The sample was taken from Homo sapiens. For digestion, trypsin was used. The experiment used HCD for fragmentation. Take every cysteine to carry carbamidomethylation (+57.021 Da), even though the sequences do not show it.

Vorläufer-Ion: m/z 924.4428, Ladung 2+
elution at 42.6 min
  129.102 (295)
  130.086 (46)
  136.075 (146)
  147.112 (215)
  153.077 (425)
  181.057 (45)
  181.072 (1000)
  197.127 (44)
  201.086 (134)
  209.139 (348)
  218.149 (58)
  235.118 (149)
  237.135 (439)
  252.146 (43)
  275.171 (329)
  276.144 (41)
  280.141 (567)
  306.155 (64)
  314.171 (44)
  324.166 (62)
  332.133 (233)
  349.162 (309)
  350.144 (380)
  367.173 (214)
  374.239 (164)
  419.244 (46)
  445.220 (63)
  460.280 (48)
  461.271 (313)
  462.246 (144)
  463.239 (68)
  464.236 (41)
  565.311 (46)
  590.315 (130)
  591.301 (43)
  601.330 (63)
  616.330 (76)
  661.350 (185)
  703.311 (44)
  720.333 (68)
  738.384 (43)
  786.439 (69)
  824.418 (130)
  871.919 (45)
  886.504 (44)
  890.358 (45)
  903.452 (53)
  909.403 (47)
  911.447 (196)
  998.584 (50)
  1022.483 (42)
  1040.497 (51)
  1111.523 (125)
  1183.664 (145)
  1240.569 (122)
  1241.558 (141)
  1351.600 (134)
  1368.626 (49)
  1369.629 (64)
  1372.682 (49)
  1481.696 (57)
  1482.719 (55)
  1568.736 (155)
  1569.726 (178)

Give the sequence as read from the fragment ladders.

The neutral mass of the precursor (m/z 924.4428, 2+) is 1846.871 Da.

For the y series, read from the C-terminus and start from water plus a proton (19.018):
y1 147.112: +128.094 = K
y2 218.149: +71.037 = A
y3 275.171: +57.022 = G
y4 374.239: +99.068 = V
y5 461.271: +87.032 = S
y6 590.315: +129.044 = E
y7 661.350: +71.035 = A
y8 824.418: +163.068 = Y
y9 911.447: +87.029 = S
y10 1040.497: +129.050 = E
y11 1111.523: +71.026 = A
y12 1240.569: +129.046 = E
y13 1368.626: +128.057 = Q
y14 1481.696: +113.070 = L/I
y15 1568.736: +87.040 = S
Spacing between the final y ion and MH+: 279.14 = an unresolved gap

b ions read from the N-terminal end; the starting point is a proton (1.007):
b1 181.072: +180.065 = H with the terminal +43.01
b2 280.141: +99.069 = V
b3 367.173: +87.032 = S

Answer: the peptide is [Carbamyl]-HVSIQEAESYAESVGAK, with calculated mass 1846.870 Da. Telling L from I takes more than these masses.

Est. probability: 99%
Matched peaks: 181.072 (b1), 280.141 (b2), 153.077 (a1), 275.171 (y3), 461.271 (y5), 349.162 (b3-H2O), 129.102 (y1-H2O), 147.112 (y1), 367.173 (b3), 911.447 (y9), 661.350 (y7), 374.239 (y4), 1568.736 (y15), 136.075 (Y immonium), 462.246 (b4-H2O), 201.086 (int. EA), 1351.600 (y13-NH3), 590.315 (y6), 824.418 (y8), 1111.523 (y11), 1240.569 (y12), 720.333 (b6-NH3), 1369.629 (y13+i), 218.149 (y2), 1481.696 (y14), 1040.497 (y10), 1368.626 (y13), 130.086 (y1-NH3), 252.146 (a2), 1022.483 (y10-H2O)